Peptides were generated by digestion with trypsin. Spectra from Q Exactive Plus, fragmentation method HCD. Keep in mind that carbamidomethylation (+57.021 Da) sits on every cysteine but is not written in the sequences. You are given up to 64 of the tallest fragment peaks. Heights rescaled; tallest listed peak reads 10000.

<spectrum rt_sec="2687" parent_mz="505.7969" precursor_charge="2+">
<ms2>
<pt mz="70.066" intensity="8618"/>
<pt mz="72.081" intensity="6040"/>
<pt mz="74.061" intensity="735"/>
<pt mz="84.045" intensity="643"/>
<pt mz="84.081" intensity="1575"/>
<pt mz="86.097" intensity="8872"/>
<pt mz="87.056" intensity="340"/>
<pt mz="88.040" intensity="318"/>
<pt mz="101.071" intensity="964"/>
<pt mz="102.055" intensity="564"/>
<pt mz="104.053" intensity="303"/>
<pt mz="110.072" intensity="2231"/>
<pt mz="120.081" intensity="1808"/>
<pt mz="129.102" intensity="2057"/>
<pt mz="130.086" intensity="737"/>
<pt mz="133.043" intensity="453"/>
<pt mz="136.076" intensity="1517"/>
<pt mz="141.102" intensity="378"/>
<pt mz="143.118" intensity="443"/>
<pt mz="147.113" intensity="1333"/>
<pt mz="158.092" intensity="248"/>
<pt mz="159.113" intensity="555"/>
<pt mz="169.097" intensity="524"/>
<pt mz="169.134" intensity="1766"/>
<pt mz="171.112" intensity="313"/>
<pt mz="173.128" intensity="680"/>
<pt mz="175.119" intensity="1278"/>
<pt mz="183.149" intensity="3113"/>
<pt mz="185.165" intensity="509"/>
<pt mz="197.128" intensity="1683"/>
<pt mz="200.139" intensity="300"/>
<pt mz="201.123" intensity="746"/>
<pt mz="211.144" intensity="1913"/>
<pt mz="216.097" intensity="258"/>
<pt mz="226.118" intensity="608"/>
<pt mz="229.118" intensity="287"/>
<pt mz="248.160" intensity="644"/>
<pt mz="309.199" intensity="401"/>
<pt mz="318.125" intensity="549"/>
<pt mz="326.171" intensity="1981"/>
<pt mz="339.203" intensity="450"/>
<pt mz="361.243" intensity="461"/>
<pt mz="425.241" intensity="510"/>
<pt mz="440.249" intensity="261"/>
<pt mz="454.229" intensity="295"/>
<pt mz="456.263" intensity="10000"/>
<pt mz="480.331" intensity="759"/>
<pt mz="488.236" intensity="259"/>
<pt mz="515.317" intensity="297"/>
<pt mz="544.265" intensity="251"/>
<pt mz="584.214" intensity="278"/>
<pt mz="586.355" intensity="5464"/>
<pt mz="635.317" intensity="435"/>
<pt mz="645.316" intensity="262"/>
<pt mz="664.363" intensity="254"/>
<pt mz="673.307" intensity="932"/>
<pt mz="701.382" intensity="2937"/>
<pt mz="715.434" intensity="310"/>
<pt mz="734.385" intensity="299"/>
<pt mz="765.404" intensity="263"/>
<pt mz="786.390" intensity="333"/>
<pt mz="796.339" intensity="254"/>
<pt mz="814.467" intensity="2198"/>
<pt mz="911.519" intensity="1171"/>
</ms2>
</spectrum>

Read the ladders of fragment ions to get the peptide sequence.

A precursor at m/z 505.7969 with charge 2+ means a neutral mass of 1009.579 Da.

y series, C-terminal residue first, counted from water plus a proton (19.018):
y1 147.113: +128.095 = K
y2 248.160: +101.047 = T
y3 361.243: +113.083 = L/I
y5 586.355: +225.112 = tentatively P + Q, order unknown
y6 701.382: +115.027 = D
y7 814.467: +113.085 = L/I
y8 911.519: +97.052 = P
Gap from the last y ion to MH+: 99.07 = V

Reading the b ions from the N-terminus, with a proton (1.007) as the start:
b2 197.128: +196.121 = tentatively P + V, order unknown
b4 425.241: +228.113 = tentatively D + L/I, or E + V, or M + P, order unknown

Together the steps give VPLD[gap 225.112]LTK, with each open stretch written as its mass. L stands for leucine or isoleucine, which have the same mass.

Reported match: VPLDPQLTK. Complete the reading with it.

- PQ: calculated 225.111, observed 225.112
Total: 1009.581 Da calculated, 1009.579 Da from the precursor.

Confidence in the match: very strong
Peak labels:
147.113	y1
248.160	y2
361.243	y3
586.355	y5
701.382	y6
814.467	y7
911.519	y8
456.263	y8^2+
197.128	b2
425.241	b4
129.102	y1-H2O
130.086	y1-NH3
169.134	a2
183.149	int(PL-CO)
201.123	int(LD-CO)
211.144	int(PL)
226.118	int(PQ)
229.118	int(LD)
326.171	int(PLD)
339.203	int(PQL)
440.249	int(PQLT)
454.229	int(LDPQ)
664.363	int(PLDPQL)
70.066	immonium P
72.081	immonium V
74.061	immonium T
84.045	immonium Q-NH3
84.081	immonium K-NH3
86.097	immonium L/I
88.040	immonium D
101.071	immonium Q